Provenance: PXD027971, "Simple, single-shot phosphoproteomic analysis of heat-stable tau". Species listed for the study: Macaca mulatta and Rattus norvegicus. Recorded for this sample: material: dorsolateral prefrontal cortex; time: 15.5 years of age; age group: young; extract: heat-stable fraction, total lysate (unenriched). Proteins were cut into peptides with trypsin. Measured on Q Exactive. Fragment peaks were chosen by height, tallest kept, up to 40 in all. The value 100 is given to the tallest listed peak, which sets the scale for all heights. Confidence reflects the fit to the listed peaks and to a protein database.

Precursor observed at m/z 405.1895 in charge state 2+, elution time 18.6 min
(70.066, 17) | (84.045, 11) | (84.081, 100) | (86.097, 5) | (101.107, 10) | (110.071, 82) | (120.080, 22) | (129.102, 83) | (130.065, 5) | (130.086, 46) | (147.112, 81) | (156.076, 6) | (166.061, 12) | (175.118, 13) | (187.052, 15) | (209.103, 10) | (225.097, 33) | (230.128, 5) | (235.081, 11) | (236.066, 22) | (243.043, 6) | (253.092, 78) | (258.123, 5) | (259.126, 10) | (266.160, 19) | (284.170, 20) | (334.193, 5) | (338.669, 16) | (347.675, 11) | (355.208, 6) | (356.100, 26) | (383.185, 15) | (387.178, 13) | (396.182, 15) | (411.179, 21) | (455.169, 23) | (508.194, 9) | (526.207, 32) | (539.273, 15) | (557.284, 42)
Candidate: DHCVAHK - 99%
Modifications: none | Molecular formula: C33H52N12O10S | Calculated mass: 808.3650 Da | Precursor mass error: -0.7 ppm | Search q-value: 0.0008 | Neutral mass: 808.364 Da | Stretches of unproven order: none
What each peak is:
imm(K-NH3) 84.081
imm(K) 101.107
imm(H) 110.071
y1-H2O 129.102
y1-NH3 130.086
y1 147.112
internal-AH 209.103
a2 225.097
b2-H2O 235.081
b2 253.092
y2-H2O 266.160
y2 284.170
y6++ 347.675
y3 355.208
b3 356.100
precursor-H2O++ 396.182
internal-HCVA 411.179
b4 455.169
b5-H2O 508.194
b5 526.207
y5 557.284